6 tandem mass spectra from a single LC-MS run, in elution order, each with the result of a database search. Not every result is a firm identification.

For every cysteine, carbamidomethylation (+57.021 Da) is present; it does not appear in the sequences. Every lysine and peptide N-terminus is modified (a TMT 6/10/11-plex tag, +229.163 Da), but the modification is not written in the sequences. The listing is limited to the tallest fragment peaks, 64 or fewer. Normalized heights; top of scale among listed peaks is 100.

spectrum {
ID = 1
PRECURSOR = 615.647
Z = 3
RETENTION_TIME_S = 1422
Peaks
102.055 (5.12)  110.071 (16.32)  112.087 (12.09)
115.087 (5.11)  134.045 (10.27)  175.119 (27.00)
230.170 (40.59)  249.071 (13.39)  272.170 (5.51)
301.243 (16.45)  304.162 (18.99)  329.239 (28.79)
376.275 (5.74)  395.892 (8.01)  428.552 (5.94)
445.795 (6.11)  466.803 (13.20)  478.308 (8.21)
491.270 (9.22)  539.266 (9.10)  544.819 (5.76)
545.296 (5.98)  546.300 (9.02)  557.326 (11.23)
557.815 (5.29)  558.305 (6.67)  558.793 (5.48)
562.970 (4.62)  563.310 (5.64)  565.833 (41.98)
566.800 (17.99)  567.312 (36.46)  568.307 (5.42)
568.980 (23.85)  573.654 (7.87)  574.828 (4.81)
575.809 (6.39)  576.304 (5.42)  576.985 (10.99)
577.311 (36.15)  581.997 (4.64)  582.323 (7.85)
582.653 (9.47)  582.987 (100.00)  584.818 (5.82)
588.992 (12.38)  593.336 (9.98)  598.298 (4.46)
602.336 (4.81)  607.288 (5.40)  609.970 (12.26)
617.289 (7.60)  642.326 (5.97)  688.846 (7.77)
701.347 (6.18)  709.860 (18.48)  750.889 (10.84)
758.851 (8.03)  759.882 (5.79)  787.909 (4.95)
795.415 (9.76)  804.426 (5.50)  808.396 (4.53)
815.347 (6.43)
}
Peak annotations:
y1: 175.12
y2: 304.16
y5: 617.29
y12++: 758.85
b1: 329.24
b6++: 466.80
y7-H3PO4: 815.35
y12-H3PO4++: 709.86
b8-H3PO4++: 565.83
a1: 301.24
prec-H3PO4+++: 582.99
prec-NH3+++: 609.97
imm(E): 102.06
imm(R-NH3): 112.09
intact tag: 230.17
Interpretation: VPPPRRES(+79.97)PSEER
Est. probability: 0.55
Precursor neutral mass: 1843.919 Da

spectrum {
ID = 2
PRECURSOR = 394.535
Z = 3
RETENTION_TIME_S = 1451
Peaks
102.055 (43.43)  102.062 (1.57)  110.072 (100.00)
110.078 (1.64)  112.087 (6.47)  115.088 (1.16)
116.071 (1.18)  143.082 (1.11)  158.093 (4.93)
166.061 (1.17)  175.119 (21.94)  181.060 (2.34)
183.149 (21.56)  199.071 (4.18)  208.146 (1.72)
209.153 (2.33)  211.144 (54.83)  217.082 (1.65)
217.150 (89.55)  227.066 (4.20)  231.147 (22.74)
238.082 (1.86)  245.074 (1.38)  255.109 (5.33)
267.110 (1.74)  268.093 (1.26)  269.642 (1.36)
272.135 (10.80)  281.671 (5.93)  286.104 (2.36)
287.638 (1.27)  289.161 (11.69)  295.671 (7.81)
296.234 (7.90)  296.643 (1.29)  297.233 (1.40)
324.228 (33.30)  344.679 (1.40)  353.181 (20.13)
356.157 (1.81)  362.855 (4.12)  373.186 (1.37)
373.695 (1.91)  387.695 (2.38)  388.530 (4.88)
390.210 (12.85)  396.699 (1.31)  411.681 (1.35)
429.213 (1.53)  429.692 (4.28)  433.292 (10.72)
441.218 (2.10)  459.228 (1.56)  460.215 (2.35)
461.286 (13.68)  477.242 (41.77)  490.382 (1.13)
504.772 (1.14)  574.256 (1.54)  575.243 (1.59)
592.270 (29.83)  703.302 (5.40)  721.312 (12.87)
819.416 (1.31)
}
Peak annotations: none
Interpretation: unknown
Precursor neutral mass: 1180.583 Da

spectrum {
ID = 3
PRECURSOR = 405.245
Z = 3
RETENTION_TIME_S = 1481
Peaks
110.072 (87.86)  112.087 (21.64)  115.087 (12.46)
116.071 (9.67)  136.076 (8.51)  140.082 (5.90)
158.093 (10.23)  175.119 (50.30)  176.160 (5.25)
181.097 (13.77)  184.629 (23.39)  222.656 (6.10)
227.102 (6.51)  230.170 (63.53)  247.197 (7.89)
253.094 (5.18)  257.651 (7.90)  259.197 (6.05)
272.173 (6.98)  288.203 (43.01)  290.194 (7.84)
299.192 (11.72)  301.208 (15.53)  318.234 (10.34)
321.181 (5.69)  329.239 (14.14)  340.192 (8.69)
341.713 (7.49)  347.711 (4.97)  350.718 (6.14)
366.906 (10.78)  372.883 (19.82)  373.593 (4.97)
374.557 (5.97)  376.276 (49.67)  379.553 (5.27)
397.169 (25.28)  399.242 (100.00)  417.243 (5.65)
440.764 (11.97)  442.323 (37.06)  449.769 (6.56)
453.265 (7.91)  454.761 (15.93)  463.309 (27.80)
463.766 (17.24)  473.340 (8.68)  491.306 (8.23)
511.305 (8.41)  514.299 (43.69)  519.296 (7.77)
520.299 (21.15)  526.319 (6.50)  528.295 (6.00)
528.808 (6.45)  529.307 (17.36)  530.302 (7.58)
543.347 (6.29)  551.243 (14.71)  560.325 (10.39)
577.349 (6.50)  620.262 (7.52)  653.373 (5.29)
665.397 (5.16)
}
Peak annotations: none
Interpretation: no confident match
Precursor neutral mass: 1212.713 Da

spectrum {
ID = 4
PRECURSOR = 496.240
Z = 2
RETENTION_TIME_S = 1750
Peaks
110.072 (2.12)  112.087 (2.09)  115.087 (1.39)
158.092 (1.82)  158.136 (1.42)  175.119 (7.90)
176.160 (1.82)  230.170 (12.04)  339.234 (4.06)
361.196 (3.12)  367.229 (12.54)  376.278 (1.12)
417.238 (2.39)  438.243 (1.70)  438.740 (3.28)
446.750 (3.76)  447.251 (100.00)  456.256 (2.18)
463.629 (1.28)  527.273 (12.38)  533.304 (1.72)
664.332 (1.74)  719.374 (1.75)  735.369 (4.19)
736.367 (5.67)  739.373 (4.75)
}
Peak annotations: none
Interpretation: unidentified
Precursor neutral mass: 990.465 Da

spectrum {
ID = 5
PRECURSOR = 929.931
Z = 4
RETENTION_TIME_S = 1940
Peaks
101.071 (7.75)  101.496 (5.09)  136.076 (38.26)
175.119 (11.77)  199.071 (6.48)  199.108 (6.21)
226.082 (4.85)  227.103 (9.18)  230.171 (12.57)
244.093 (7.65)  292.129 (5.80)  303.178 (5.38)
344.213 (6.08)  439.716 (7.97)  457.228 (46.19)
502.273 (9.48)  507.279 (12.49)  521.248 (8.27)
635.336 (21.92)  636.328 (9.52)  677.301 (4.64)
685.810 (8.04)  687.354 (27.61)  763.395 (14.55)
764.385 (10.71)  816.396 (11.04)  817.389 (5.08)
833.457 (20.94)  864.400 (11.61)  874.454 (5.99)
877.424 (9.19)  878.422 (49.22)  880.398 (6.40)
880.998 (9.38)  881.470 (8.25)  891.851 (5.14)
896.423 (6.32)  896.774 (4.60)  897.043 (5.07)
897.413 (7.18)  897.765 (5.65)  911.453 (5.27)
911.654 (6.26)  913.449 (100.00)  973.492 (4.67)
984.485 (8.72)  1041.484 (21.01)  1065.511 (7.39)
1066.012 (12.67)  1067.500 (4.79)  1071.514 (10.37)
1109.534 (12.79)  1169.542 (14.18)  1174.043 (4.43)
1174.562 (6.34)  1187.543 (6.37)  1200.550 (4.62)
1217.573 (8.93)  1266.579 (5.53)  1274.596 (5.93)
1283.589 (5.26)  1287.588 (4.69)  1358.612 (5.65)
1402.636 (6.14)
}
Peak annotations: none
Interpretation: no reliable match
Precursor neutral mass: 3715.695 Da

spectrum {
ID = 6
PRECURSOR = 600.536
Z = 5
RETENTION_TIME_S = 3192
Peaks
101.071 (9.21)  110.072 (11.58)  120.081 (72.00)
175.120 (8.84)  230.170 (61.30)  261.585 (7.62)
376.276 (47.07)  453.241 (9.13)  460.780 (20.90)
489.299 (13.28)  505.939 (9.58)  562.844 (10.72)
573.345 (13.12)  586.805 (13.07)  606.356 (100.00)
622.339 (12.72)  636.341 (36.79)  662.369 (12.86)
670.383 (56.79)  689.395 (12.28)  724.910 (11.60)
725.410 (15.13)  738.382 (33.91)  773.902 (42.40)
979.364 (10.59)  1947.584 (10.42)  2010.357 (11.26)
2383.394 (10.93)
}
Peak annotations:
y1: 376.28
y4++: 489.30
y5++: 562.84
y6++: 606.36
y7++: 670.38
b9++: 586.81
b10++: 636.34
b12++: 738.38
b13++: 773.90
b7-H3PO4++: 460.78
b12-H3PO4++: 689.40
b13-H3PO4++: 724.91
imm(Q): 101.07
imm(F): 120.08
intact tag: 230.17
b13-H3PO4++ isotope: 725.41
Interpretation: ALRPPSS(+79.97)PGVFGALQSFKEDK
Est. probability: 0.80
Runners-up: ALRPPS(+79.97)SPGVFGALQSFKEDK (prob. 0.15)
Precursor neutral mass: 2997.644 Da

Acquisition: Sample origin: Mus musculus. Sample details: material: liver; extract: phosphopeptides (IMAC enrichment). Proteins were digested with trypsin. Data were collected with HCD fragmentation on Q Exactive Plus.